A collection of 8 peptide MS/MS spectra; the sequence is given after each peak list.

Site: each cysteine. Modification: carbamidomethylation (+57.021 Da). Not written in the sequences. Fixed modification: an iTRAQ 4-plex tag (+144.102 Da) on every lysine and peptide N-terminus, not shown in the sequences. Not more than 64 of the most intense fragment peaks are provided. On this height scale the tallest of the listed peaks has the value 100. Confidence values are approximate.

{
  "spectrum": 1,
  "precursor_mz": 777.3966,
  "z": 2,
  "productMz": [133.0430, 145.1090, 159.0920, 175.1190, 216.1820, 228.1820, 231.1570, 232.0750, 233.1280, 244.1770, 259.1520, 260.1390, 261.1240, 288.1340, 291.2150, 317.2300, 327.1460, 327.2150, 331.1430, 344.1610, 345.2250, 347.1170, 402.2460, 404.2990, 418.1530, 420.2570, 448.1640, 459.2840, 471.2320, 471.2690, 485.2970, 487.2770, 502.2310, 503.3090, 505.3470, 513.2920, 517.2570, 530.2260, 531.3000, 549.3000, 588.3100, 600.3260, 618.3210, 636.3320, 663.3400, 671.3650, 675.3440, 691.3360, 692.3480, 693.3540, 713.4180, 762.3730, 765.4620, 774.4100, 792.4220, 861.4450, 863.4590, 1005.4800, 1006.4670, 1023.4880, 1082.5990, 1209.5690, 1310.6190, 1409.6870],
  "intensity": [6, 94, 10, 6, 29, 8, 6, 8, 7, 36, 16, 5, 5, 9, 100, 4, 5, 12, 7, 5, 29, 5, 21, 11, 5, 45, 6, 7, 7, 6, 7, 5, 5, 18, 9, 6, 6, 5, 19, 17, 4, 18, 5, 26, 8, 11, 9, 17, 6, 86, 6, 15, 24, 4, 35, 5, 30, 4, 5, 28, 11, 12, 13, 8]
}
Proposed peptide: VTWCAVGSEEK - 99%
Mass error: -0.8 ppm
Share of listed intensity explained: 78%
Matched peaks: 291.2150 y_1; 420.2570 y_2; 549.3000 y_3; 636.3320 y_4; 693.3540 y_5; 792.4220 y_6; 863.4590 y_7; 1023.4880 y_8; 1209.5690 y_9; 1310.6190 y_10; 244.1770 b_1; 345.2250 b_2; 531.3000 b_3; 691.3360 b_4; 762.3730 b_5; 861.4450 b_6; 402.2460 y_2-H2O; 618.3210 y_4-H2O; 675.3440 y_5-H2O; 774.4100 y_6-H2O; 1006.4670 y_8-NH3; 327.2150 b_2-H2O; 513.2920 b_3-H2O; 216.1820 a_1; 317.2300 a_2; 503.3090 a_3; 663.3400 a_4; 232.0750 int(CA); 260.1390 int(TW-CO); 288.1340 int(TW); 331.1430 int(CAV); 347.1170 int(WC); 418.1530 int(WCA); 448.1640 int(TWC); 133.0430 immonium C(cam); 159.0920 immonium W; 145.1090 intact tag

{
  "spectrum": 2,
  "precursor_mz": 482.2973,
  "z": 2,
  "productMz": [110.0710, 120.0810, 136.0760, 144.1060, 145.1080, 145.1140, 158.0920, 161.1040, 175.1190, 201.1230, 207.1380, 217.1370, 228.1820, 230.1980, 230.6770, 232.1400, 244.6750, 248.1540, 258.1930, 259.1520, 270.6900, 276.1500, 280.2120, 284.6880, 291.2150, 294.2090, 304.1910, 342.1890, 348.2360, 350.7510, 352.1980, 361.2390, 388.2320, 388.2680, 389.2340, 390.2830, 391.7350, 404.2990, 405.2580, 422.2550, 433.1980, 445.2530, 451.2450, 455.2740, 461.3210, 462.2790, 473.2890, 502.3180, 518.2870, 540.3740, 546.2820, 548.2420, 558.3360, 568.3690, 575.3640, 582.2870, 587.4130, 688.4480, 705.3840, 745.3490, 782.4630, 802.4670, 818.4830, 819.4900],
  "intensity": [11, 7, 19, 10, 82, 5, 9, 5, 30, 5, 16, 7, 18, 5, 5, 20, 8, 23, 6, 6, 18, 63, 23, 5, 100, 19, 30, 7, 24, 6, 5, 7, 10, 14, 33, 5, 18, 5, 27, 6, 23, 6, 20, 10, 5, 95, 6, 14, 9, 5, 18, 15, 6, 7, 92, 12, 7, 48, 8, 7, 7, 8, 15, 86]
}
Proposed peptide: MLGGLGK - 90%
Mass error: -2.7 ppm
Share of listed intensity explained: 39%
Matched peaks: 291.2150 y_1; 348.2360 y_2; 461.3210 y_3; 575.3640 y_5; 688.4480 y_6; 276.1500 b_1; 389.2340 b_2; 558.3360 y_5-NH3; 248.1540 a_1; 361.2390 a_2; 473.2890 precursor-H2O 2+; 145.1080 intact tag

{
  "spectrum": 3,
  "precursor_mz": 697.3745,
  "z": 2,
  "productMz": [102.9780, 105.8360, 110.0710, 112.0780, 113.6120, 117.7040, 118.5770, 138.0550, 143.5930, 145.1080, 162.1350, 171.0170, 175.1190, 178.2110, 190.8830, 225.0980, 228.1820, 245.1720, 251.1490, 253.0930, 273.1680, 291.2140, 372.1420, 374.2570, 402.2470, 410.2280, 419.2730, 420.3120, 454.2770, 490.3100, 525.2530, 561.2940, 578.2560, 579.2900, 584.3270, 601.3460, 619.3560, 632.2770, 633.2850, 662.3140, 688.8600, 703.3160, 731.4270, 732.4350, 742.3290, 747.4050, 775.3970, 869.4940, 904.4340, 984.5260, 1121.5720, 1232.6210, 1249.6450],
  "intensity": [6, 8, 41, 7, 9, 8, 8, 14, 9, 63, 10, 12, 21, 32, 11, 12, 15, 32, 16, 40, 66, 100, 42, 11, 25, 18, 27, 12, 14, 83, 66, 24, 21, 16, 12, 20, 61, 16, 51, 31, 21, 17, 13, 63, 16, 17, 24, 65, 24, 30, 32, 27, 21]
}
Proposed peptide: QHDHLEAQK - 99%
Mass error: -0.6 ppm
Share of listed intensity explained: 69%
Matched peaks: 291.2140 y_1; 419.2730 y_2; 490.3100 y_3; 619.3560 y_4; 732.4350 y_5; 869.4940 y_6; 984.5260 y_7; 1121.5720 y_8; 561.2940 y_8 2+; 273.1680 b_1; 410.2280 b_2; 525.2530 b_3; 662.3140 b_4; 775.3970 b_5; 904.4340 b_6; 402.2470 y_2-NH3; 601.3460 y_4-H2O; 245.1720 a_1; 747.4050 a_5; 688.8600 precursor-NH3 2+; 225.0980 int(HD-CO); 251.1490 int(HL); 253.0930 int(HD); 110.0710 immonium H; 145.1080 intact tag

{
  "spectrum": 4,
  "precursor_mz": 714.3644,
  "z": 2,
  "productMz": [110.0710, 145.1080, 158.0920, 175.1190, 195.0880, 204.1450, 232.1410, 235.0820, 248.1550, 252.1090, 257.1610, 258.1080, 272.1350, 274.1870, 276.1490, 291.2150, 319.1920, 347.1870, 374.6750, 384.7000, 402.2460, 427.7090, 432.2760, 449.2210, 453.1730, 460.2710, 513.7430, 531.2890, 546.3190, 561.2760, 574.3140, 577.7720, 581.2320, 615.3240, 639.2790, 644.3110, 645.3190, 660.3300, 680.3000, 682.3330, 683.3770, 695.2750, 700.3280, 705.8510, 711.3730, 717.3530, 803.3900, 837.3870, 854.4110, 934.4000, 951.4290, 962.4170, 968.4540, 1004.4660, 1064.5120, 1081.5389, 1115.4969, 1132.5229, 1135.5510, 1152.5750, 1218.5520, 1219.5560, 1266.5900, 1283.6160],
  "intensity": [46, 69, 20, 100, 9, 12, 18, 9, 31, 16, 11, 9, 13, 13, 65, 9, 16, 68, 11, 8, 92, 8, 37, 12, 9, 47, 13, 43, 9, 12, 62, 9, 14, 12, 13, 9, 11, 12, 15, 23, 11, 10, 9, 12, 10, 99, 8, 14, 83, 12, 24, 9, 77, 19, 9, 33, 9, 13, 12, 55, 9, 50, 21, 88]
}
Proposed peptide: MALNHGEEQVR - 99%
Mass error: +2.4 ppm
Share of listed intensity explained: 75%
Matched peaks: 175.1190 y_1; 274.1870 y_2; 402.2460 y_3; 531.2890 y_4; 660.3300 y_5; 717.3530 y_6; 854.4110 y_7; 427.7090 y_7 2+; 968.4540 y_8; 1081.5389 y_9; 1152.5750 y_10; 276.1490 b_1; 347.1870 b_2; 460.2710 b_3; 574.3140 b_4; 711.3730 b_5; 384.7000 b_6 2+; 449.2210 b_7 2+; 513.7430 b_8 2+; 577.7720 b_9 2+; 158.0920 y_1-NH3; 257.1610 y_2-NH3; 700.3280 y_6-NH3; 837.3870 y_7-NH3; 951.4290 y_8-NH3; 1064.5120 y_9-NH3; 1135.5510 y_10-NH3; 248.1550 a_1; 319.1920 a_2; 432.2760 a_3; 546.3190 a_4; 683.3770 a_5; 705.8510 precursor-NH3 2+; 195.0880 int(HG); 252.1090 int(NH); 258.1080 int(EQ); 453.1730 int(HGEE); 110.0710 immonium H; 145.1080 intact tag

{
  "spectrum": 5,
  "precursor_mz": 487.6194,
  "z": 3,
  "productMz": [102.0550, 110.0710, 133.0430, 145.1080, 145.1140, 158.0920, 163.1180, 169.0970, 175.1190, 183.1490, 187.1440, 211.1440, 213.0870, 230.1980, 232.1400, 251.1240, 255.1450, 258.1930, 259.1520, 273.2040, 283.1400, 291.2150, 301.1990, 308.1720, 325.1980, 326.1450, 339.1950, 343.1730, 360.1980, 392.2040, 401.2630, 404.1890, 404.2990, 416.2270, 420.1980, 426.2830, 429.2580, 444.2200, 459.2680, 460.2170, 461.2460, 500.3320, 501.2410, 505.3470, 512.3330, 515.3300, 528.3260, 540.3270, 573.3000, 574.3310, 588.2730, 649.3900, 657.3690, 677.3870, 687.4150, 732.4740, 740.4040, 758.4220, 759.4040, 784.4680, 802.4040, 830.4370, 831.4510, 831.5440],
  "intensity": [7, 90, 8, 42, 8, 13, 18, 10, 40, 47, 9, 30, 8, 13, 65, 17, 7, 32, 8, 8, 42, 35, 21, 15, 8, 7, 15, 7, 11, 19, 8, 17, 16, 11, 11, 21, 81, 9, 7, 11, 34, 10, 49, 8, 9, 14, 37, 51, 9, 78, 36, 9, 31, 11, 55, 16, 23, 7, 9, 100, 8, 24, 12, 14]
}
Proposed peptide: LPANHPLLTGQR - 99%
Mass error: -1.2 ppm
Share of listed intensity explained: 46%
Matched peaks: 175.1190 y_1; 360.1980 y_3; 461.2460 y_4; 574.3310 y_5; 687.4150 y_6; 784.4680 y_7; 258.1930 b_1; 426.2830 b_3; 540.3270 b_4; 677.3870 b_5; 339.1950 b_5 2+; 158.0920 y_1-NH3; 343.1730 y_3-NH3; 444.2200 y_4-NH3; 230.1980 a_1; 512.3330 a_4; 649.3900 a_5; 283.1400 int(PAN); 420.1980 int(PANH); 110.0710 immonium H; 145.1080 intact tag

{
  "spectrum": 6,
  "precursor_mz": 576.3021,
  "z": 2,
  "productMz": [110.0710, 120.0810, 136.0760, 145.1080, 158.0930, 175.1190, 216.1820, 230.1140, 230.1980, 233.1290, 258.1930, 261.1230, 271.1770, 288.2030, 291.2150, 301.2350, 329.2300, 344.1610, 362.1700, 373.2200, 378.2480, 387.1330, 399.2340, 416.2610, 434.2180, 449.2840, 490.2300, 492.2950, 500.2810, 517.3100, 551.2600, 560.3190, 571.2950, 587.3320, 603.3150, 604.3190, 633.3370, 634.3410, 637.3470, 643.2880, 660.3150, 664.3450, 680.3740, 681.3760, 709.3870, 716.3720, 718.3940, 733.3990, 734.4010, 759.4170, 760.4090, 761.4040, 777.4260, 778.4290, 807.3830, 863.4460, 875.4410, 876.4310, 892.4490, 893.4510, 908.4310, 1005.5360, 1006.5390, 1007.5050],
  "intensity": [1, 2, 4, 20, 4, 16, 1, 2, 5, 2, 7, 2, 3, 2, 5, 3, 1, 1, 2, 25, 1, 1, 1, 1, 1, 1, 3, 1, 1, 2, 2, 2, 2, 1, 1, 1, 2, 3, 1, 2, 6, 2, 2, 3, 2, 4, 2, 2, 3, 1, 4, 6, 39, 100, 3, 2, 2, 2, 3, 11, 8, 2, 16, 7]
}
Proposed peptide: VTFPECVR - 90%
Mass error: -2.6 ppm
Share of listed intensity explained: 18%
Matched peaks: 175.1190 y_1; 434.2180 y_3; 660.3150 y_5; 807.3830 y_6; 908.4310 y_7; 492.2950 b_3; 718.3940 b_5; 158.0930 y_1-NH3; 643.2880 y_5-NH3; 216.1820 a_1; 120.0810 immonium F; 145.1080 intact tag

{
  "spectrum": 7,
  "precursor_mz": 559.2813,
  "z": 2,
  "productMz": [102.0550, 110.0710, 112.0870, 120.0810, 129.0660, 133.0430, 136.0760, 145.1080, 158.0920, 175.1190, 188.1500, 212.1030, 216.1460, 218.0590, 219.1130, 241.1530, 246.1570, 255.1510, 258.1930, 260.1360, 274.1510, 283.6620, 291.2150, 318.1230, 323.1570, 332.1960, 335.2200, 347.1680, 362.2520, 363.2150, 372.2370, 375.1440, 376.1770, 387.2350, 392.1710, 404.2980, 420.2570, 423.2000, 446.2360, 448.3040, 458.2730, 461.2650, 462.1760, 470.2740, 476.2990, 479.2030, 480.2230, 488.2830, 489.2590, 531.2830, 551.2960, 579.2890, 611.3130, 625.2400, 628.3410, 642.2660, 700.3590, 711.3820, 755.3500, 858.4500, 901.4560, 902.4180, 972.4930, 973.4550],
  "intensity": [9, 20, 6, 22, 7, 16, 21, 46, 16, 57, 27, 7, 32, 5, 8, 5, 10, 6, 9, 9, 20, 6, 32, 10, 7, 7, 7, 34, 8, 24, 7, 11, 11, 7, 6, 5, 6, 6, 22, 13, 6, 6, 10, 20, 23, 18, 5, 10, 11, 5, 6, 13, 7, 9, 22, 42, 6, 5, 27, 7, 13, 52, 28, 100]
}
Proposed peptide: AFLYSGCR - 99%
Mass error: -2.5 ppm
Share of listed intensity explained: 48%
Matched peaks: 175.1190 y_1; 392.1710 y_3; 479.2030 y_4; 642.2660 y_5; 755.3500 y_6; 902.4180 y_7; 216.1460 b_1; 363.2150 b_2; 476.2990 b_3; 158.0920 y_1-NH3; 318.1230 y_2-NH3; 375.1440 y_3-NH3; 462.1760 y_4-NH3; 625.2400 y_5-NH3; 188.1500 a_1; 335.2200 a_2; 448.3040 a_3; 218.0590 int(GC); 112.0870 immonium R-NH3; 120.0810 immonium F; 133.0430 immonium C(cam); 136.0760 immonium Y; 145.1080 intact tag

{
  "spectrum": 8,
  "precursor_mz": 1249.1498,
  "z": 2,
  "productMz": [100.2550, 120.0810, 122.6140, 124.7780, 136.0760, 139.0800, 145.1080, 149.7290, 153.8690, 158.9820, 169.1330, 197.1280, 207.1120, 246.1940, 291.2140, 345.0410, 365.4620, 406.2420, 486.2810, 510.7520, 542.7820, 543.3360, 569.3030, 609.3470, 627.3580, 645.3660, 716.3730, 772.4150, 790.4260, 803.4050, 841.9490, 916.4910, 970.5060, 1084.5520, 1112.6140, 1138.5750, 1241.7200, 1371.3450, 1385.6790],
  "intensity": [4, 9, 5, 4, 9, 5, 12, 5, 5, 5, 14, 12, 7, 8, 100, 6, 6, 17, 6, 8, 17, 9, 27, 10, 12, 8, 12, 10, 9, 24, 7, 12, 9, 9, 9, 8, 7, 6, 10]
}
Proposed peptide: RLETYYNATEPVISFYDK - 99%
Mass error: +2.8 ppm
Share of listed intensity explained: 68%
Matched peaks: 291.2140 y_1; 406.2420 y_2; 569.3030 y_3; 716.3730 y_4; 803.4050 y_5; 916.4910 y_6; 1112.6140 y_8; 543.3360 b_3; 970.5060 b_6; 1084.5520 b_7; 1385.6790 b_10; 627.3580 b_4-NH3; 790.4260 b_5-NH3; 169.1330 int(PV-CO); 197.1280 int(PV); 120.0810 immonium F; 136.0760 immonium Y; 145.1080 intact tag

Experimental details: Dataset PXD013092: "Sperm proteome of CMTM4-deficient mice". The biological material was derived from Mus musculus. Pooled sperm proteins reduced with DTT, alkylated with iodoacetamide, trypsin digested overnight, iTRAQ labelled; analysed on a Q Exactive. Experimental condition: material: sperm; itraq mix: Cmtm4 knockout and wild type. enzyme=trypsin. Instrument: Q Exactive.